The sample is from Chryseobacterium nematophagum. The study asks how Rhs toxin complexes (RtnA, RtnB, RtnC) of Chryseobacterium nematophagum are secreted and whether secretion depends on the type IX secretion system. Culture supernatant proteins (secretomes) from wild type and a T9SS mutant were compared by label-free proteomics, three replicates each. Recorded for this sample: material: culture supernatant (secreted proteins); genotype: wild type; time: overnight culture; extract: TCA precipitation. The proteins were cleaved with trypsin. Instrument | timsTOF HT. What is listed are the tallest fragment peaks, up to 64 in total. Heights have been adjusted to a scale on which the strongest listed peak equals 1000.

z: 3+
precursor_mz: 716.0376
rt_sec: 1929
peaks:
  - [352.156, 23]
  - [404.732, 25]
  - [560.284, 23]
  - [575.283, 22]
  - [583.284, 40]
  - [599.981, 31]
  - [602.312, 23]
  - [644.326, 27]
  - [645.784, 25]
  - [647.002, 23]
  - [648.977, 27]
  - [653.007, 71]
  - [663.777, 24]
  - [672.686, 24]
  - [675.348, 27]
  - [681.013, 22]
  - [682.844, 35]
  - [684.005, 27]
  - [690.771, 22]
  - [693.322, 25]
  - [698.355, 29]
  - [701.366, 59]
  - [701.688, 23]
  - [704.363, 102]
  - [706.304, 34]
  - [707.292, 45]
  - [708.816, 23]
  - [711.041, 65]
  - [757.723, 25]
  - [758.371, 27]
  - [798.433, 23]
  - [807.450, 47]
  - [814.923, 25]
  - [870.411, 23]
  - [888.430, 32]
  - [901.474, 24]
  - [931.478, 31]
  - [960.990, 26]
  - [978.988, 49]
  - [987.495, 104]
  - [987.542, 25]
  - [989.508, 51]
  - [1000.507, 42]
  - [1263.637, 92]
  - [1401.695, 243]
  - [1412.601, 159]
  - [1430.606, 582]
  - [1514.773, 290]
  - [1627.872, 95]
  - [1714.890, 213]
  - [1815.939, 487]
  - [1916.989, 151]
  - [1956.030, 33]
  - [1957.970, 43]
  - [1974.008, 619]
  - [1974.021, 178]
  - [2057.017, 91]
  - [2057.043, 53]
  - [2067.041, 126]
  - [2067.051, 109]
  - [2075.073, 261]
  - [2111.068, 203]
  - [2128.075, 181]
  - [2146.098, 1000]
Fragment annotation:
583.284  y9++
807.450  y6
978.988  y17-NH3++
1401.695  y11
1514.773  y12
1627.872  y13
1714.890  y14
1815.939  y15
1916.989  y16
1974.008  y17
2057.043  y18-H2O
2075.073  y18
2146.098  precursor
Best match: ATGTTSILHVDQDEYIARR
Confidence: confident
Runners-up: nothing close
Modifications: none
Elemental formula: C91H148N28O32
Calculated mass: 2145.0814 Da
Error: +4.4 ppm
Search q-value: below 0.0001